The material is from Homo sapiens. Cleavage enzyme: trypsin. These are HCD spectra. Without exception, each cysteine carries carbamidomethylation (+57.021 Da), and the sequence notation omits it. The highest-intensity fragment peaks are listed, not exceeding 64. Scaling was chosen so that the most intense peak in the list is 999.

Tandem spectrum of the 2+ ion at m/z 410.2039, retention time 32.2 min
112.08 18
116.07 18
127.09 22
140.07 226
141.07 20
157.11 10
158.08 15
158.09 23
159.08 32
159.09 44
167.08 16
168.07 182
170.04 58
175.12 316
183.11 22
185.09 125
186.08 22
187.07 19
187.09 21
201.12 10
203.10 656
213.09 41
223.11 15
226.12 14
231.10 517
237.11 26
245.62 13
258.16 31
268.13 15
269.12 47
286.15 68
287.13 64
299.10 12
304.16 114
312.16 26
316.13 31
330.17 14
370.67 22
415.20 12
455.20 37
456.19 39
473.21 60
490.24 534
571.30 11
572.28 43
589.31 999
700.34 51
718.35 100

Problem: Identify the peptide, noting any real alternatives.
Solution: TEVWER, probability 99%

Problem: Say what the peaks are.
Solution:
* 157.11 = y1-H2O
* 158.09 = y1-NH3
* 159.09 = imm W
* 175.12 = y1
* 203.10 = a2
* 213.09 = b2-H2O
* 231.10 = b2
* 286.15 = y2-H2O
* 287.13 = y2-NH3
* 304.16 = y2
* 312.16 = b3-H2O
* 316.13 = internal-WE
* 330.17 = b3
* 415.20 = internal-EVW
* 473.21 = y3-NH3
* 490.24 = y3
* 571.30 = y4-H2O
* 572.28 = y4-NH3
* 589.31 = y4
* 700.34 = y5-H2O
* 718.35 = y5

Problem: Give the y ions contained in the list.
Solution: y1, y2, y3, y4 and y5.